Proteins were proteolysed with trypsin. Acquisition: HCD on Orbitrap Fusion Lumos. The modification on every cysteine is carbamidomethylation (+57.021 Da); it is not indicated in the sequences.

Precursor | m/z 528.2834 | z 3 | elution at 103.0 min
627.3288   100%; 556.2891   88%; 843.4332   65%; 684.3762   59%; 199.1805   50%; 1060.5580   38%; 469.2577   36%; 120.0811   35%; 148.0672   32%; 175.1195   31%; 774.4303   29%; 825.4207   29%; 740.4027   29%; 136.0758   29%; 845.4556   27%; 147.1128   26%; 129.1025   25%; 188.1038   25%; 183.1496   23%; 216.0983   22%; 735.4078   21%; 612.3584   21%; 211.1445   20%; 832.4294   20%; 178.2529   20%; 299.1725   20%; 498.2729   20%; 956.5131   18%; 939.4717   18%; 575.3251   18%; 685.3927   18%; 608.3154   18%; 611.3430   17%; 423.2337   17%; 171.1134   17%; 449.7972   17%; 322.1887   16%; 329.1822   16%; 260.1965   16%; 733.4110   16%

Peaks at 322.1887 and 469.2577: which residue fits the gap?
Observed difference: 147.0690. Matching residue: phenylalanine (F). Residue mass: 147.0684.

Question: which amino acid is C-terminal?
R, that is, arginine.

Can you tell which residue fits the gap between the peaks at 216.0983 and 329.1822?
gap=113.0839; residue=leucine or isoleucine (L/I); residue mass=113.0841

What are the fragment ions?
175.1195: y_1 +R | 322.1887: y_2 +F | 469.2577: y_3 +F | 556.2891: y_4 +S | 627.3288: y_5 +A | 684.3762: y_12^2 | 216.0983: b_2 +NT | 329.1822: b_3 +I | 843.4332: b_8 | 956.5131: b_9 +L | 825.4207: b_8-H2O | 188.1038: a_2 | 120.0811: imm(F)

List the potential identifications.
NTIRPSSSLASFFR
Estimated confidence: firm, 99%

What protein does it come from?
Phosphate transporter (pitr-1, Q18697), residues 327 to 340.

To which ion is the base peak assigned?
Peak m/z 627.3288 -> y_5: the last 5 residues (ASFFR), charge 1+.

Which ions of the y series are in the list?
y1, y2, y3, y4, y5 and y12.